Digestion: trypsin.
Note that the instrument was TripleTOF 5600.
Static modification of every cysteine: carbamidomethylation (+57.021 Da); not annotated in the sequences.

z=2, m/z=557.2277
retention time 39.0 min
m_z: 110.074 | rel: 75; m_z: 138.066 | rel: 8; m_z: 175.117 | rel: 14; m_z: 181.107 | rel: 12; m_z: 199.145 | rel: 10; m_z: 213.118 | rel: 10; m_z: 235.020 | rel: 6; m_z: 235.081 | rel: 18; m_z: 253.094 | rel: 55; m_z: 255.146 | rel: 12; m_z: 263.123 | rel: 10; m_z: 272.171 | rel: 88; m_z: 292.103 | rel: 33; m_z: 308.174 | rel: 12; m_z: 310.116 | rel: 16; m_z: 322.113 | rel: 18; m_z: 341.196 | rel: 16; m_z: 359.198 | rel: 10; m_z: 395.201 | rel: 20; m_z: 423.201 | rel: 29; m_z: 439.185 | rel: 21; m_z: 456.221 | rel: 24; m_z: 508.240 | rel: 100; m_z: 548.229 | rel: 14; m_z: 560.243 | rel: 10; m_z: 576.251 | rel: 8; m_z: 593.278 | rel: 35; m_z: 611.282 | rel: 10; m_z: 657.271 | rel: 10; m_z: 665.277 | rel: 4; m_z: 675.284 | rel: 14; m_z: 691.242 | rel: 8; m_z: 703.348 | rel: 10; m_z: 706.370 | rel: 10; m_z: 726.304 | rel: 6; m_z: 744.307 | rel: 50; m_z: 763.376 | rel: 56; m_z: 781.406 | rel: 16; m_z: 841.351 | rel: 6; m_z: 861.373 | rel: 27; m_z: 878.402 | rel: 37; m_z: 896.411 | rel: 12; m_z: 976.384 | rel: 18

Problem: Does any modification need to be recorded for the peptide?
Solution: Yes: phosphorylation on S7.

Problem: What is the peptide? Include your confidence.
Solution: HDGIHDS[Phospho]PR (very strong)

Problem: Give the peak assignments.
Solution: 110.074 is immonium H | 175.117 is y1 | 235.081 is b2-H2O | 253.094 is b2 | 255.146 is y2-NH3 | 272.171 is y2 | 292.103 is b3-H2O | 308.174 is int GIH | 310.116 is b3 | 341.196 is y3-H3PO4 | 395.201 is a4 | 423.201 is b4 | 456.221 is y4-H3PO4 | 508.240 is precursor-H3PO4++ | 548.229 is precursor-H2O++ | 593.278 is y5-H3PO4 | 657.271 is b6-H2O | 675.284 is b6 | 691.242 is y5 | 706.370 is y6-H3PO4 | 744.307 is b7-H3PO4 | 763.376 is y7-H3PO4 | 841.351 is b8-H3PO4 | 861.373 is y7 | 878.402 is y8-H3PO4 | 976.384 is y8

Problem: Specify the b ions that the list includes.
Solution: b2, b3, b4 and b6.